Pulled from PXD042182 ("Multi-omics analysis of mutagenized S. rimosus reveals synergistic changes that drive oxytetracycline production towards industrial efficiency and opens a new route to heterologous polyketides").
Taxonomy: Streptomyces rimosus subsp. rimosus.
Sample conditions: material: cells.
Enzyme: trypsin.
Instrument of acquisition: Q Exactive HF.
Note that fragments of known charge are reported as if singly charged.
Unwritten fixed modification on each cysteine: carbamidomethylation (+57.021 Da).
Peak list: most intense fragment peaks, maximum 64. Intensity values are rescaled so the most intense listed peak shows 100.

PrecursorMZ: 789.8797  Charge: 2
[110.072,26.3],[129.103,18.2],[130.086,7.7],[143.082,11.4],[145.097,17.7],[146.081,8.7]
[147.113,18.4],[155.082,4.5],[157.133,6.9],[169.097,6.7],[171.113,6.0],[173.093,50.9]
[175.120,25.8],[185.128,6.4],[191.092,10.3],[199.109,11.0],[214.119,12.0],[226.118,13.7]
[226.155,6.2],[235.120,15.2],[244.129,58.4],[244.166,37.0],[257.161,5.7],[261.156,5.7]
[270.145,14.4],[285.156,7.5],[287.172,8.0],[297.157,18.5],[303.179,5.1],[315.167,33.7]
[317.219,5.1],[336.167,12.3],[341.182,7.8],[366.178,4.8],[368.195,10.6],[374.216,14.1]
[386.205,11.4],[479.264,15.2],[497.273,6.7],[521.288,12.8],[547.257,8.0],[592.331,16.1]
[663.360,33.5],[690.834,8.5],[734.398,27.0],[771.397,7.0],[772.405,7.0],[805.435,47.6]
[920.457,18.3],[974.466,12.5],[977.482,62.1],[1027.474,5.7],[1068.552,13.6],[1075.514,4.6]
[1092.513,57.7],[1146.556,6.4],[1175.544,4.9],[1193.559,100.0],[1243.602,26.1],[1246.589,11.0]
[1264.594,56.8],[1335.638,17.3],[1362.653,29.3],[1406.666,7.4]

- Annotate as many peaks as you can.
  y1 +R = 175.120, y2 +Q = 303.179, y3 +A = 374.216, y4 +F = 521.288, y6 +AA = 663.360, y7 +A = 734.398, y8 +A = 805.435, y9 +D = 920.457, y10 +G = 977.482, y11 +D = 1092.513, y12 +T = 1193.559, y13 +A = 1264.594, y14 +A = 1335.638, y15 +A = 1406.666, b2 +TA = 173.093, b3 +A = 244.129, b4 +A = 315.167, b5 +A = 386.205, y12-H2O = 1175.544, y13-H2O = 1246.589, b2-H2O = 155.082, b3-H2O = 226.118, b4-H2O = 297.157, b5-H2O = 368.195, a2 = 145.097, a4 = 287.172, internal-AA = 143.082, internal-AAA = 214.119, internal-AAAA = 285.156

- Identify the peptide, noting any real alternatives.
  TAAAATDGDAAAAFAQR, high, 99%

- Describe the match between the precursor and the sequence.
  Calculated m/z 789.8790 implies an error of +0.9 ppm.